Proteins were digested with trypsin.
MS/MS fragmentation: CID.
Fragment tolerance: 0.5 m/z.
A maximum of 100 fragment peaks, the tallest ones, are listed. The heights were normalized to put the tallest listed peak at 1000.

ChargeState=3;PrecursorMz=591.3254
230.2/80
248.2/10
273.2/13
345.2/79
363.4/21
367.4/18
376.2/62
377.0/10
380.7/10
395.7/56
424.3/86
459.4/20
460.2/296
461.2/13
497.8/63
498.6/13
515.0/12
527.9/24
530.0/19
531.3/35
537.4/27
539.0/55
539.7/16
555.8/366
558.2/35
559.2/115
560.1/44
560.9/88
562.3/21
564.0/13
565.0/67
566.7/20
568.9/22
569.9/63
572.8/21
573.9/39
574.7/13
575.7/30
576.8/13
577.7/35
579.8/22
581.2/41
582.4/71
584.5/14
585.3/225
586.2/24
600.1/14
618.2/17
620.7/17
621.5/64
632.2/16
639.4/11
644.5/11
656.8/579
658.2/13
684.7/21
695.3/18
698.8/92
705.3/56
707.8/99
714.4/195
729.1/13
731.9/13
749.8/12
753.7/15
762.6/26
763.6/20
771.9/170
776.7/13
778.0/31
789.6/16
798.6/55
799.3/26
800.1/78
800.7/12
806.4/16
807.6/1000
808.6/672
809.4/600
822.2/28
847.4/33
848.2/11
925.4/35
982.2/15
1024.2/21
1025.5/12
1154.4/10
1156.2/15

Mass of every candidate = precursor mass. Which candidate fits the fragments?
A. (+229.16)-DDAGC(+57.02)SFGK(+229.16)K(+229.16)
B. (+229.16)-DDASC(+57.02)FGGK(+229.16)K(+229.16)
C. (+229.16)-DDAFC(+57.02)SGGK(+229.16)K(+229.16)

(+229.16)-DDASC(+57.02)FGGK(+229.16)K(+229.16), labeled B. Matched b and y ions per candidate: 12 for A, 19 for B and 14 for C.

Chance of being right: 99%
Identified fragments:
- 376.2: y1
- 395.7: y3(2+)
- 424.3: y4(2+)
- 497.8: y5(2+)
- 621.5: y7(2+)
- 656.8: y8(2+)
- 714.4: y9(2+)
- 345.2: b1
- 460.2: b2
- 531.3: b3
- 925.4: b6
- 698.8: b9(2+)
- 585.3: precursor-18(3+)
- 461.2: b2 isotope